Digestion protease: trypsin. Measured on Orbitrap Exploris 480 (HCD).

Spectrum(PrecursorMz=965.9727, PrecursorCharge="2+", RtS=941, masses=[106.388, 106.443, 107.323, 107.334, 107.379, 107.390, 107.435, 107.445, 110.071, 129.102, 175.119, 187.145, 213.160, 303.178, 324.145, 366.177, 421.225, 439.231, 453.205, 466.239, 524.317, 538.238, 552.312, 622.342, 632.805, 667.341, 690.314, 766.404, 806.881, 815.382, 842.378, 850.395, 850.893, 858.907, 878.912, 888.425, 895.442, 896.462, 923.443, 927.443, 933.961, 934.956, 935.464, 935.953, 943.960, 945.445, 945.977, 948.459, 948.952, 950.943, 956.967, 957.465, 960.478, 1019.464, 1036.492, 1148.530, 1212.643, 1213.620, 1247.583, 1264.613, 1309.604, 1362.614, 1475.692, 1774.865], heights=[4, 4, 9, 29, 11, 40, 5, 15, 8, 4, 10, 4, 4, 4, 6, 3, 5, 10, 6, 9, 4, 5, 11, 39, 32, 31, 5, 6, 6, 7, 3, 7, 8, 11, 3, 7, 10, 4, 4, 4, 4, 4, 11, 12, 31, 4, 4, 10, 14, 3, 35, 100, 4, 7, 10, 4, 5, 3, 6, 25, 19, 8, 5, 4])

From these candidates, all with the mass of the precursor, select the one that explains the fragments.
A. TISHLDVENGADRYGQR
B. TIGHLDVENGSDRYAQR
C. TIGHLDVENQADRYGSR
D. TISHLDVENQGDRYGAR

(D)
Ion types: b and y; matched: 14 for A, 6 for B, 4 for C and 17 for D.

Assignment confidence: very strong, 99%
Explained peaks: 110.07 imm(H) | 175.12 y1 | 187.15 a2 | 303.18 y3 | 366.18 int(HLD) | 421.23 b4-H2O | 439.23 b4 | 466.24 y4 | 524.32 a5 | 552.31 b5 | 622.34 y5 | 632.81 y11^2+ | 667.34 b6 | 690.31 y12^2+ | 766.40 b7 | 806.88 y14-NH3^2+ | 815.38 y14^2+ | 850.40 y15-NH3^2+ | 850.89 y15-NH3^2+ M+1 | 858.91 y15^2+ | 878.91 b16^2+ | 895.44 b8 | 956.97 parent-H2O^2+ | 957.47 parent-NH3^2+ | 1019.46 y9-NH3 | 1036.49 y9 | 1247.58 y11-NH3 | 1264.61 y11 | 1309.60 b12 | 1362.61 y12-NH3 | 1475.69 y13-NH3